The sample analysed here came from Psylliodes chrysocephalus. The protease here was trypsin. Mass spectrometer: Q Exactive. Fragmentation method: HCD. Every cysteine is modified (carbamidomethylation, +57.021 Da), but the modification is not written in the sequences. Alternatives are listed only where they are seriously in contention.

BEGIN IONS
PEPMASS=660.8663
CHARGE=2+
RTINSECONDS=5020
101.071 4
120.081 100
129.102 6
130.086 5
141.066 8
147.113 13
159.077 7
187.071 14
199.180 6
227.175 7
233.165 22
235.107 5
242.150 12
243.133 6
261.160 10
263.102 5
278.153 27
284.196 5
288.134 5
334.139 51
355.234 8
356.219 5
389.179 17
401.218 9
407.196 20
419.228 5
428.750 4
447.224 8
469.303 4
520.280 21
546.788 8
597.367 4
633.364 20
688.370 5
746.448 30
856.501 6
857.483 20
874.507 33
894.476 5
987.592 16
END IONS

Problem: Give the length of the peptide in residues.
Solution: 11 residues long.

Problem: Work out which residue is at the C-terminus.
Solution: The residue is lysine (K).

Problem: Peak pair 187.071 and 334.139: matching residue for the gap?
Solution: Observed 147.068, residue mass 147.068, matched to phenylalanine (F).

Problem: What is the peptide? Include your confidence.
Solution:
1) ADFLQLLIEMK (99%)

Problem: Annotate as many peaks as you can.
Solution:
147.113,y1
278.153,y2
407.196,y3
520.280,y4
633.364,y5
746.448,y6
874.507,y7
987.592,y8
187.071,b2
334.139,b3
447.224,b4
688.370,b6
129.102,y1-H2O
130.086,y1-NH3
856.501,y7-H2O
857.483,y7-NH3
428.750,y7-H2O++
159.077,a2
419.228,a4
199.180,internal LL-CO
227.175,internal LL
233.165,internal FL-CO
235.107,internal DF-CO
242.150,internal LQ
243.133,internal IE
261.160,internal FL
263.102,internal DF
355.234,internal LQL
356.219,internal LIE
469.303,internal LLIE
101.071,imm Q
120.081,imm F